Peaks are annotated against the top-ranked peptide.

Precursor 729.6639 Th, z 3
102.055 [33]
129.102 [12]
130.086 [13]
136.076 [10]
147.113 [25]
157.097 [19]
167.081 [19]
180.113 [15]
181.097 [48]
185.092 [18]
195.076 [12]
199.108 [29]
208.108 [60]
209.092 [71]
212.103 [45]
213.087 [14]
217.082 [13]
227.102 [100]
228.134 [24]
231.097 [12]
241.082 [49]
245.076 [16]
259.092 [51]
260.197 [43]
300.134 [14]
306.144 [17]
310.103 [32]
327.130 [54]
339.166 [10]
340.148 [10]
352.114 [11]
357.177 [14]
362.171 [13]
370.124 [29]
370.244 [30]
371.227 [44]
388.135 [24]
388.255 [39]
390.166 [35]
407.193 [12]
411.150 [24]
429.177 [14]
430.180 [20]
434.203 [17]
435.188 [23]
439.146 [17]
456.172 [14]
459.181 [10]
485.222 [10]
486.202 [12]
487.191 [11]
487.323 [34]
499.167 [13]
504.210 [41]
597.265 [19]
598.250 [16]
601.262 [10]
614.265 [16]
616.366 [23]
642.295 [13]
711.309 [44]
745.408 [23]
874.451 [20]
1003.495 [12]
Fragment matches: y1 +K (147.113) | y2 +L (260.197) | y3 +Q (388.255) | y4 +V (487.323) | y5 +E (616.366) | y6 +E (745.408) | y7 +E (874.451) | y8 +E (1003.495) | y1-H2O (129.102) | y1-NH3 (130.086) | y3-H2O (370.244) | y3-NH3 (371.227) | b2-H2O (208.108) | b2-NH3 (209.092) | b3-NH3 (306.144) | b4-H2O (434.203) | b4-NH3 (435.188) | b5-H2O (597.265) | b5-NH3 (598.250) | b6-H2O (711.309) | internal-PND (327.130) | internal-EVQ-H2O (339.166) | internal-EVQ (357.177) | internal-EEE-H2O (370.124) | internal-EEE (388.135) | internal-PEY (390.166) | internal-PNDE (456.172) | internal-PEYN (504.210) | internal-PPEYN (601.262) | Imm-E (102.055) | Imm-Y (136.076)
Rank 1: QPPEYNPNDEEEEEVQLK (very likely, 90%)
Modified residues: none
Calculated mass: 2185.9651 Da
Matched intensity: 54%
Bonds covered: 8 of 17
Source protein: Histone-lysine N-methyltransferase 2A (KMT2A, Q03164)
Residues: 3787-3804
Neutral mass: 2185.970 Da

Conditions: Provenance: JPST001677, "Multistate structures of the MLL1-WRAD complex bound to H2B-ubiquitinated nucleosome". The sample derives from Homo sapiens. Reconstituted MLL1-WRAD bound to H2B-ubiquitinated nucleosomes crosslinked with BS3, digested, analysed by LC-MS/MS on an LTQ Orbitrap Elite. The sample: material: reconstituted MLL1-WRAD complex bound to H2B-ubiquitinated nucleosome; treatment: BS3 crosslinking. Digestion: trypsin. Mass spectrometer used: LTQ Orbitrap Elite.